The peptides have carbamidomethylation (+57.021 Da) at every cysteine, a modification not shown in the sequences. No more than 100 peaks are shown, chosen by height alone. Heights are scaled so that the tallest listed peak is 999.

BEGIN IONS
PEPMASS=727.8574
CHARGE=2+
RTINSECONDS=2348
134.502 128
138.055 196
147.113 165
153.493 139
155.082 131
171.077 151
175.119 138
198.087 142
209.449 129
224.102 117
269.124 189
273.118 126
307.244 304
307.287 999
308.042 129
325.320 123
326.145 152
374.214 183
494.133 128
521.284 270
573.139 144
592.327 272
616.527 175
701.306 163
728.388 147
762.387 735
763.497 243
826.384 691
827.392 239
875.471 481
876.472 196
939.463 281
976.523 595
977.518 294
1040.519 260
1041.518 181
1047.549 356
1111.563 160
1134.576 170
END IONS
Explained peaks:
- 175.119: y1
- 374.214: y4
- 521.284: y5
- 592.327: y6
- 826.384: y8
- 939.463: y9
- 1040.519: y10
- 1111.563: y11
- 762.387: y8-CH4SO
- 875.471: y9-CH4SO
- 976.523: y10-CH4SO
- 326.145: b5-H2O
- 273.118: internal-GAGS
- 827.392: y8 iso1
- 876.472: y9-CH4SO iso1
- 977.518: y10-CH4SO iso1
- 1041.518: y10 iso1
Hits:
1. AGAGSATLSM(ox)AFAGAR (0.99)
Modified residues: oxidation on M10; Mass error: +1.3 ppm; Explained intensity: 54%; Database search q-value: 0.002; Neutral mass: 1453.700 Da; Stretches of unproven order: A1-S5, S9-M10, A13-A15

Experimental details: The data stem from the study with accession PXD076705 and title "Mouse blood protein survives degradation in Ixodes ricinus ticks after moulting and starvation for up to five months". The material is from Ixodes ricinus. Sample details: material: whole tick protein extract (pooled ticks). Enzyme used for proteolysis: trypsin. Run on Q Exactive HF, fragmented with HCD.